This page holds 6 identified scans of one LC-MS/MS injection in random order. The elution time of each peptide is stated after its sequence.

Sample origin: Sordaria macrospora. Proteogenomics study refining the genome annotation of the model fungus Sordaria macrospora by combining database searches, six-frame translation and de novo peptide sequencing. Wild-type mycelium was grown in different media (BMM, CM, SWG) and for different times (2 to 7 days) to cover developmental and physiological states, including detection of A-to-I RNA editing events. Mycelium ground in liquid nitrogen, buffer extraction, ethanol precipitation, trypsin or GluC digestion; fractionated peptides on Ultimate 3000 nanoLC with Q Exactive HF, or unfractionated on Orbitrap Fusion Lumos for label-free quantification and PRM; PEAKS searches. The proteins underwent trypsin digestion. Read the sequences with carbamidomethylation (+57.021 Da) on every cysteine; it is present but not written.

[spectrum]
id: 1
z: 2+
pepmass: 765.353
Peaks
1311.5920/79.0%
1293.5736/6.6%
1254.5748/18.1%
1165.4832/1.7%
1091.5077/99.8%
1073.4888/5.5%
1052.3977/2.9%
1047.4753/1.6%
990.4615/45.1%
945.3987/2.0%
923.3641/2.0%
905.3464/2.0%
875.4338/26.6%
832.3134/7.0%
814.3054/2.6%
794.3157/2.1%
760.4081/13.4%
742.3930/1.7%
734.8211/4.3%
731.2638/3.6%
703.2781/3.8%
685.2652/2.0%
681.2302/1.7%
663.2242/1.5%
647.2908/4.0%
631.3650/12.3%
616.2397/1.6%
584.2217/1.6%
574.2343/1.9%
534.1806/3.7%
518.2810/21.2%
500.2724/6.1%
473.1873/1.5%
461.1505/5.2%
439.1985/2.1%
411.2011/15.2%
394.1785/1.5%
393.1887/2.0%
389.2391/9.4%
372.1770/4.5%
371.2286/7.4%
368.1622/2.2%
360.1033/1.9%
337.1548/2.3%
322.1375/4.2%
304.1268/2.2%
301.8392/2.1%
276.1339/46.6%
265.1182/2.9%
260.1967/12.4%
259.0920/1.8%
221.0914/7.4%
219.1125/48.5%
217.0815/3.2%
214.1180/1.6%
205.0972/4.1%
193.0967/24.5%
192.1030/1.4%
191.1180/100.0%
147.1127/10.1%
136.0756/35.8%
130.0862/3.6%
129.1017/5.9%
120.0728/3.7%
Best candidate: AFGYTDDEIEELK 0.99
What each peak is:
  129.1017 y1-H2O
  130.0862 y1-NH3
  136.0756 immonium Y
  147.1127 y1
  191.1180 a2
  193.0967 int GY-CO
  205.0972 int FG
  217.0815 int TD
  219.1125 b2
  221.0914 int GY
  259.0920 int EE
  260.1967 y2
  265.1182 int YT
  276.1339 b3
  304.1268 int GYT-H2O
  322.1375 int GYT
  360.1033 int DDE
  368.1622 int FGY
  371.2286 y3-H2O
  372.1770 int EIE
  389.2391 y3
  411.2011 a4
  439.1985 b4
  461.1505 int TDDE
  473.1873 int DDEI
  500.2724 y4-H2O
  518.2810 y4
  631.3650 y5
  647.2908 y11-H2O++
  742.3930 y6-H2O
  760.4081 y6
  875.4338 y7
  990.4615 y8
  1073.4888 y9-H2O
  1091.5077 y9
  1254.5748 y10
  1293.5736 y11-H2O
  1311.5920 y11
Retention time: 54.8 min

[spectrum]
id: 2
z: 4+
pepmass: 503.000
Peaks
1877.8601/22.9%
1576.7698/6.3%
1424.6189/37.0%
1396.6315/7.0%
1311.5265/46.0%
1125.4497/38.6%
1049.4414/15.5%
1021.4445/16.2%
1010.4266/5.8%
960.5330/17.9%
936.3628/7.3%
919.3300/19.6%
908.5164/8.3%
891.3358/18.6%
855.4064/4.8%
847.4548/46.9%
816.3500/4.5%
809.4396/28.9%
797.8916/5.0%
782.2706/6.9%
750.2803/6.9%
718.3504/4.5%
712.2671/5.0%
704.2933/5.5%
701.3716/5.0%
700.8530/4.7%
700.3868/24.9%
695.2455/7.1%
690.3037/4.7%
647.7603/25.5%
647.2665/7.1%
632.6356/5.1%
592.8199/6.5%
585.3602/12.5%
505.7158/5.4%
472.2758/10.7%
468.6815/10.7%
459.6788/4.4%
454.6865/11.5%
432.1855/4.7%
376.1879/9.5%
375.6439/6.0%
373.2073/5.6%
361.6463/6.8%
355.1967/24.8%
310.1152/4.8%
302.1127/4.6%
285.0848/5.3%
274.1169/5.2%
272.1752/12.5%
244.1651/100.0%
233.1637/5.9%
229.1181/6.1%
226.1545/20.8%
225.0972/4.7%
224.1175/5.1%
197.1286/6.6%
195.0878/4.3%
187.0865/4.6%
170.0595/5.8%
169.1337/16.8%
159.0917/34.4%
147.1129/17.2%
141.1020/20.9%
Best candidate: IWDGHTDSHLFDIVEPK 0.99
What each peak is:
  147.1129 y1
  159.0917 immonium W
  195.0878 int GH
  225.0972 int SH
  226.1545 y2-H2O
  229.1181 int DI
  244.1651 y2
  272.1752 a2
  274.1169 int WD-CO
  302.1127 int WD
  310.1152 int DGH
  355.1967 y3-H2O
  373.2073 y3
  376.1879 int LFD
  472.2758 y4
  585.3602 y5
  592.8199 y10++
  632.6356 y16+++
  700.3868 y6
  700.8530 y12++
  797.8916 y14++
  847.4548 y7
  855.4064 y15++
  960.5330 y8
  1021.4445 a9
  1049.4414 b9
  1396.6315 a12
  1424.6189 b12
  1576.7698 y14-H2O
Retention time: 60.1 min

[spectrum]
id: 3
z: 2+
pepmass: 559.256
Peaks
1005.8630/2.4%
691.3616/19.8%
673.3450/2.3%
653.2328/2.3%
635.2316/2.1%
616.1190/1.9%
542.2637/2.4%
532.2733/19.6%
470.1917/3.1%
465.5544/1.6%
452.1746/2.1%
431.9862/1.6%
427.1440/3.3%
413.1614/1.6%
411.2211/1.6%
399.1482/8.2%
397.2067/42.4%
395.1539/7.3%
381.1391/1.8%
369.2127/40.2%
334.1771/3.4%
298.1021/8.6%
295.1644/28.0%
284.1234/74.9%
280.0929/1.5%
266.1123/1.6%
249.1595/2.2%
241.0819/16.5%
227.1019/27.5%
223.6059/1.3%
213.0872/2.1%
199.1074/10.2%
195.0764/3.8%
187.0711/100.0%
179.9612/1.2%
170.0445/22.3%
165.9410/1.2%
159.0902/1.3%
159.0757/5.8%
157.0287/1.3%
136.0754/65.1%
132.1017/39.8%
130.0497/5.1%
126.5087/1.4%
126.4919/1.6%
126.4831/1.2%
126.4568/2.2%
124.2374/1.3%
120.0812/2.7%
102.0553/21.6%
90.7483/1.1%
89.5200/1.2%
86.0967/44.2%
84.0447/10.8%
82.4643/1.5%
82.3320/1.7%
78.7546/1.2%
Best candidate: [Gln->pyro-Glu]-QEGEPEGLYL 0.99
What each peak is:
  84.0447 a1
  86.0967 immonium L/I
  102.0553 immonium E
  132.1017 y1
  136.0754 immonium Y
  213.0872 a2
  241.0819 b2
  266.1123 int GEP-H2O
  280.0929 b3-H2O
  284.1234 int GEP
  295.1644 y2
  298.1021 b3
  334.1771 int GLY
  397.2067 int PEGL
  399.1482 a4
  427.1440 b4
  635.2316 b6-H2O
  653.2328 b6
  673.3450 y6-H2O
  691.3616 y6
Retention time: 93.3 min

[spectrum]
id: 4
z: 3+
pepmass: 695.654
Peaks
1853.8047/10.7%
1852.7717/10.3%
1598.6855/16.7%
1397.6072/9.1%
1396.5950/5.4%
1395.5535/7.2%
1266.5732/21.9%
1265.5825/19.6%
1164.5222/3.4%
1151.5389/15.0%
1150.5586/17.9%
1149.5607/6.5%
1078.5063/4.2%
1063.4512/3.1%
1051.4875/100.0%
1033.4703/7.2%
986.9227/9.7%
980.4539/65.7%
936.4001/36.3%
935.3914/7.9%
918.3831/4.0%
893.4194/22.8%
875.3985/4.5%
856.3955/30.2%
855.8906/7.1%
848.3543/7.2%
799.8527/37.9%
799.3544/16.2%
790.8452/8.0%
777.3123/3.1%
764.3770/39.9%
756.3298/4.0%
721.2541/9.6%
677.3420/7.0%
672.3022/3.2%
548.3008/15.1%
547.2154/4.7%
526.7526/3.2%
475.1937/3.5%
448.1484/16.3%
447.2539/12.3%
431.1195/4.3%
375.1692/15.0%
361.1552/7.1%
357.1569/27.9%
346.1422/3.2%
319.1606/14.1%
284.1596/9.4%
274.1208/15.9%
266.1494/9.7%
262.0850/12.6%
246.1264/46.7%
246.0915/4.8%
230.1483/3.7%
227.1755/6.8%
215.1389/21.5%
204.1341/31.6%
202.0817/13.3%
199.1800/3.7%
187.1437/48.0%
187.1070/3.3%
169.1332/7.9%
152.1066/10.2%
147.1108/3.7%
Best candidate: LTCLSNMDVASESETKDGK 0.99
What each peak is:
  147.1108 y1
  187.1070 y2-NH3
  187.1437 a2
  202.0817 int SN
  204.1341 y2
  215.1389 b2
  230.1483 int TK
  246.0915 int NM
  246.1264 int CL-CO
  262.0850 int TC
  274.1208 int CL
  319.1606 y3
  346.1422 int MDV
  357.1569 b3-H2O
  361.1552 int CLS
  375.1692 b3
  447.2539 y4
  448.1484 int SNMD
  475.1937 int CLSN
  548.3008 y5
  672.3022 b6-NH3
  677.3420 y6
  764.3770 y7
  790.8452 y15-NH3++
  799.3544 y15++
  855.8906 y16++
  875.3985 y8-H2O
  893.4194 y8
  935.3914 b8
  980.4539 y9
  1033.4703 y10-H2O
  1051.4875 y10
  1150.5586 y11
  1265.5825 y12
  1853.8047 y17-NH3
Retention time: 32.8 min

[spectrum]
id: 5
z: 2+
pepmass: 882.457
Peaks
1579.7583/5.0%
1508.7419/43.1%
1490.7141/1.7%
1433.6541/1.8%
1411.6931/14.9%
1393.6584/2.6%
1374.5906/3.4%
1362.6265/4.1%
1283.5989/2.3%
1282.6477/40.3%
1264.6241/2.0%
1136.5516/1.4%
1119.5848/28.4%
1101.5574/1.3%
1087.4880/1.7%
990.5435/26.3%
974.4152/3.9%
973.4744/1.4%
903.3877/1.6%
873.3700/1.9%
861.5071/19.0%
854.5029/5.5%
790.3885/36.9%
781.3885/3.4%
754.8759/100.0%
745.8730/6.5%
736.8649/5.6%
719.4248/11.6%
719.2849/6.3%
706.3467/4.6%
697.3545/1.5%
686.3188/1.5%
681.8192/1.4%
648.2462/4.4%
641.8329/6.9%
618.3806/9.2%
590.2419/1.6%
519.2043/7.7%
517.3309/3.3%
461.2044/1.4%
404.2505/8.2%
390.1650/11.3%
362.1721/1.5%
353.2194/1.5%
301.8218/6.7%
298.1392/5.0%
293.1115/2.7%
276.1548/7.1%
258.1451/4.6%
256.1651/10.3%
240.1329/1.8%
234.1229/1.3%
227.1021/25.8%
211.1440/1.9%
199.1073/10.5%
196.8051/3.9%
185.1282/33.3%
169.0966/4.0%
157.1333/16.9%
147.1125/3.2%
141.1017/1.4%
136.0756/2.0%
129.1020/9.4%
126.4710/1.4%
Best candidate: ALAPEYEEAATTLKEK 0.99
What each peak is:
  129.1020 y1-H2O
  136.0756 immonium Y
  141.1017 int AP-CO
  147.1125 y1
  157.1333 a2
  169.0966 int AP
  185.1282 b2
  199.1073 int PE-CO
  227.1021 int PE
  256.1651 b3
  258.1451 y2-H2O
  276.1548 y2
  293.1115 int EY
  298.1392 int APE
  353.2194 b4
  390.1650 int PEY
  404.2505 y3
  461.2044 int APEY
  517.3309 y4
  519.2043 int PEYE
  618.3806 y5
  641.8329 y11++
  648.2462 int PEYEE
  706.3467 y12++
  719.2849 int PEYEEA
  719.4248 y6
  745.8730 y13-H2O++
  754.8759 y13++
  781.3885 y14-H2O++
  790.3885 y14++
  861.5071 y8
  990.5435 y9
  1119.5848 y10
  1282.6477 y11
  1411.6931 y12
  1508.7419 y13
Retention time: 38.6 min

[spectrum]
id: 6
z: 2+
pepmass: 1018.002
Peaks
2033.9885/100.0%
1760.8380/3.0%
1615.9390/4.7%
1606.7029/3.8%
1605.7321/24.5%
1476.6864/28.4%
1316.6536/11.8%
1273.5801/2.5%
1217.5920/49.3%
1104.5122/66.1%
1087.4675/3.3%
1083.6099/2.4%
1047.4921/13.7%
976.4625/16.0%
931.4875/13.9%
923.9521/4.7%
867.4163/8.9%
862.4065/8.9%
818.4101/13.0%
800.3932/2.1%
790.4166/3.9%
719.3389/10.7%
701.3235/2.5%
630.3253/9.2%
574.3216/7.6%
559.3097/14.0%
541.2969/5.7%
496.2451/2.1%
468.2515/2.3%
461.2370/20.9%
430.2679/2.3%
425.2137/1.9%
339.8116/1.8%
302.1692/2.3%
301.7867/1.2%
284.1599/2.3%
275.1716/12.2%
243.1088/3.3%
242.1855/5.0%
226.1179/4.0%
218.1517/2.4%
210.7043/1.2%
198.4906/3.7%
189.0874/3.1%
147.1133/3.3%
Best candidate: TSIKECVIGANCQIGEGAK 0.99
What each peak is:
  147.1133 y1
  189.0874 b2
  218.1517 y2
  242.1855 int IK
  243.1088 int GAN
  275.1716 y3
  284.1599 b3-H2O
  302.1692 b3
  430.2679 b4
  461.2370 y5
  541.2969 b5-H2O
  559.3097 b5
  574.3216 y6
  701.3235 b6-H2O
  719.3389 b6
  790.4166 a7
  800.3932 b7-H2O
  818.4101 b7
  862.4065 y8
  867.4163 y16++
  923.9521 y17++
  931.4875 b8
  976.4625 y9
  1047.4921 y10
  1087.4675 y11-NH3
  1104.5122 y11
  1217.5920 y12
  1316.6536 y13
  1476.6864 y14
  1605.7321 y15
  1760.8380 b16
Retention time: 33.4 min